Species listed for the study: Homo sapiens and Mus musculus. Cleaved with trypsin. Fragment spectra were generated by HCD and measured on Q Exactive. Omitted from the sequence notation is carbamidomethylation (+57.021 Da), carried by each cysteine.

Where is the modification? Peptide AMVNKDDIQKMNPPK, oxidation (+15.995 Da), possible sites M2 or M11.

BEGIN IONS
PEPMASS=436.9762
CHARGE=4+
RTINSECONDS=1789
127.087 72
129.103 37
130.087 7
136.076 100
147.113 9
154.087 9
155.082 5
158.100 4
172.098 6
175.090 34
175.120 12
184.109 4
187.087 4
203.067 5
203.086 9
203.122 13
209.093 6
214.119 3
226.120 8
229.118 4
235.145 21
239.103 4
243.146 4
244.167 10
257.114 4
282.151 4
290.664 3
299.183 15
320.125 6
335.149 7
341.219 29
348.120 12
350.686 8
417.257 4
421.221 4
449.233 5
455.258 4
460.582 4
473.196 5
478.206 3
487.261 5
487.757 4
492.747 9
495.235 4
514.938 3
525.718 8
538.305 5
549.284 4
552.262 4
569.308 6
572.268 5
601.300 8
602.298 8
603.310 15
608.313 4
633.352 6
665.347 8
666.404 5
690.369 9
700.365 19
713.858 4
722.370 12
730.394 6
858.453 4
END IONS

There is a fit between b2 at 203.086, y11++ at 665.347 and y12++ at 722.370 and M11, and none between b2 at 203.086, y11++ at 665.347 and y12++ at 722.370 and M2. Result: site M11, AMVNKDDIQKM(+15.99)NPPK.

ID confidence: secure
Ion assignments:
* 129.103 = y1-H2O
* 130.087 = y1-NH3
* 147.113 = y1
* 175.090 = a2
* 203.086 = b2
* 244.167 = y2
* 341.219 = y3
* 421.221 = y7-NH3++
* 455.258 = y4
* 514.938 = y13+++
* 601.300 = y10++
* 602.298 = y5
* 633.352 = y11-CH4SO++
* 665.347 = y11++
* 690.369 = y12-CH4SO++
* 713.858 = y12-NH3++
* 722.370 = y12++
* 730.394 = y6
* 858.453 = y7